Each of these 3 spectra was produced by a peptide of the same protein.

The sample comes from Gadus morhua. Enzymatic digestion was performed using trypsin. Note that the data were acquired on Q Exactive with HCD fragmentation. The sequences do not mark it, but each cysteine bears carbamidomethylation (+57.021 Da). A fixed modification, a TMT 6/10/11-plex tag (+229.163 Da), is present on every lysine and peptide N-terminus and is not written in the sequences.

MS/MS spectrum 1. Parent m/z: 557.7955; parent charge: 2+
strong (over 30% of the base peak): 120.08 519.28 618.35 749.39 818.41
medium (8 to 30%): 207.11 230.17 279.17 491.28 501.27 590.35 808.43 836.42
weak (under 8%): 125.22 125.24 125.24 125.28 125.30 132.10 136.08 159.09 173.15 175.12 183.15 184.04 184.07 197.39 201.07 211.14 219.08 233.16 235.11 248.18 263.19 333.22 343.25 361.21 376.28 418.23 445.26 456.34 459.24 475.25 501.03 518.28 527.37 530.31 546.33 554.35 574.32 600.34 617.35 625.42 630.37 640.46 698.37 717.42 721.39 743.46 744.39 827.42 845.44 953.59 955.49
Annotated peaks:
120.08 immonium F
618.35 b4
519.28 b3
818.41 b6-H2O
749.39 b5
207.11 int(SF-CO)
230.17 cleaved tag
836.42 b6
590.35 a4
279.17 y2
491.28 a3
501.27 b3-H2O
808.43 a6
361.21 b1
600.34 b4-H2O
201.07 int(MS-H2O)
132.10 y1
235.11 int(SF)
721.39 a5
418.23 b2
333.22 a1
219.08 int(MS)
First choice: MGTVMSFL
Conf.: secure, 99%
Alternative assignments: none found

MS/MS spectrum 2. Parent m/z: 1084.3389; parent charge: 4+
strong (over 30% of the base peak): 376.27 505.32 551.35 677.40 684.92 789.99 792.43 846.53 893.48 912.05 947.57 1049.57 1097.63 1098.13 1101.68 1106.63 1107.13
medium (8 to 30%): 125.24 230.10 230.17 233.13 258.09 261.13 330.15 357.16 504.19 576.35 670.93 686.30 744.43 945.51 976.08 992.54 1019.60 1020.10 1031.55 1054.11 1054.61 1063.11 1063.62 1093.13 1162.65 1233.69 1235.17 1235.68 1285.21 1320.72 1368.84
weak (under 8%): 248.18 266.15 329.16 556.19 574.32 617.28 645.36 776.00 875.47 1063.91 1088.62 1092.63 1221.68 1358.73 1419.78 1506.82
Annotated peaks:
1049.57 y8
893.48 y6
1098.13 b18-NH3(2+)
1107.13 b18(2+) M+1
684.92 b9(2+)
846.53 b12(2+)
376.27 y1
677.40 y4
551.35 b6(2+)
1097.63 b18-H2O(2+)
912.05 b13(2+)
1106.63 b18(2+)
505.32 y2
792.43 y5
947.57 b14(2+)
1101.68 b6
789.99 b11(2+)
504.19 int(PCVM(+15.99))
992.54 y7
230.17 cleaved tag
1020.10 b16(2+) M+1
1162.65 y9
576.35 y3
1320.72 y11
1063.62 b17(2+) M+1
1054.61 b17-NH3(2+)
258.09 int(PC)
976.08 b15(2+)
1019.60 b16(2+)
1235.68 b20(2+) M+1
357.16 int(PCV)
1063.11 b17(2+)
744.43 b5
1054.11 b17-H2O(2+)
1368.84 b9
1233.69 y10
261.13 int(M(+15.99)L)
230.10 int(PC-CO)
1031.55 y8-H2O
1235.17 b20(2+)
233.13 int(M(+15.99)L-CO)
645.36 b4
617.28 int(PCVM(+15.99)L)
1506.82 y13
574.32 b3
875.47 y6-H2O
1419.78 y12
First choice: MNVAVKPGLPILMAGSSSPCVM(+15.99)LSVSAIGVTDTAEK
Conf.: secure, 99%
Alternative assignments: none found

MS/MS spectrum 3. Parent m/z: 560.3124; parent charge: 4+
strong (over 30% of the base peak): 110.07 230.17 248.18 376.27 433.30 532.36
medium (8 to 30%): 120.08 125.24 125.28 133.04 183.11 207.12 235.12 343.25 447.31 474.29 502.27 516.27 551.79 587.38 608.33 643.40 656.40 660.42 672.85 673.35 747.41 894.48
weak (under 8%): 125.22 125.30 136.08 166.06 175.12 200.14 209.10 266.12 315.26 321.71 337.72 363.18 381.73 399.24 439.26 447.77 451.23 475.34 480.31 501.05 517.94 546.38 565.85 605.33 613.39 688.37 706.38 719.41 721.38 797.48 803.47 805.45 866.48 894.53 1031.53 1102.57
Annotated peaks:
110.07 immonium H
433.30 y2
532.36 y3
230.17 cleaved tag
376.27 y1
516.27 b6(2+)
120.08 immonium F
551.79 b7(2+)
747.41 b4
235.12 int(PH)
474.29 b2
587.38 b3
660.42 y4
894.48 b5
673.35 b9(2+) M+1
207.12 int(PH-CO)
672.85 b9(2+)
643.40 y4-NH3
343.25 b1
133.04 immonium C(cam)
608.33 b8(2+)
399.24 y5(2+)
209.10 int(HA)
894.53 y6
447.77 y6(2+)
363.18 int(PHQ)
866.48 a5
315.26 a1
719.41 a4
451.23 int(HALE)
721.38 b10(2+)
439.26 y6-NH3(2+)
1031.53 b6
266.12 int(HQ)
1102.57 b7
797.48 y5
First choice: IMICFHALEPHQVGK
Conf.: secure, 99%
Alternative assignments: none found
Probably co-isolated: PMFTVNTNVAK/3 at m/z 560.66, with y2 447.31, y3 546.38, b3 605.33, b4 706.38, b5 805.45

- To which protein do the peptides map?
  D-dopachrome decarboxylase (ddt, A0A8C4ZP67).

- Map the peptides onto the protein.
  MNVAVKPGLPILMAGSSSPCVMLSVSAIGVTDTAEK (38-73), IMICFHALEPHQVGK (96-110), MGTVMSFL (111-118).

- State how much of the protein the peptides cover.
  They account for 59 of the protein's 118 residues (50%).